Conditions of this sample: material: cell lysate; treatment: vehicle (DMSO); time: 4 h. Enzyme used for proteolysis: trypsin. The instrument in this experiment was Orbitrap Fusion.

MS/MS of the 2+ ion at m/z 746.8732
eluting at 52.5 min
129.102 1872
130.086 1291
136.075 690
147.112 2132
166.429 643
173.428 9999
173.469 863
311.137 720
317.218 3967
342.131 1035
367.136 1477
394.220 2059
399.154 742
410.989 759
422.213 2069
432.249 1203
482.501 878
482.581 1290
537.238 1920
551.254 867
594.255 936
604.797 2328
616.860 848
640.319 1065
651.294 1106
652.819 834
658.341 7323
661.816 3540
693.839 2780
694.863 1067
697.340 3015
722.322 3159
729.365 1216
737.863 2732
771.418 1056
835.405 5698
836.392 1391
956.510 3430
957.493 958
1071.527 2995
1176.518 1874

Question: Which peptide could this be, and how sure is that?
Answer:
- VAGGHDGGALPEDGIK [99%]

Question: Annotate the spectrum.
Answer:
y1 +K	147.112
y3 +GI	317.218
y4 +D	432.249
y6 +PE	658.341
y7 +L	771.418
y10 +GGA	956.510
y11 +D	1071.527
y12 2+ +H	604.797
y14 2+ +GG	661.816
y15 2+ +A	697.340
b5	422.213
b6 +D	537.238
b7 +G	594.255
b8 +G	651.294
b9 +A	722.322
b10 +L	835.405
b13 +PED	1176.518
y1-H2O	129.102
y1-NH3	130.086
y6-H2O	640.319
y14-H2O 2+	652.819
a5	394.220
parent-H2O 2+	737.863
internal PED	342.131
internal GGHD	367.136

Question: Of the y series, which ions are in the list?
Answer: y1, y3, y4, y6, y7, y10, y11, y12, y14 and y15.

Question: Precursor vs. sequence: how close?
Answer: The error is +0.1 ppm, given a calculated m/z of 746.8732.

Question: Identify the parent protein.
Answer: Phenylalanine--tRNA ligase beta subunit (pheT, A0ABV1DFG8, Enterocloster hominis), residues 103 to 118.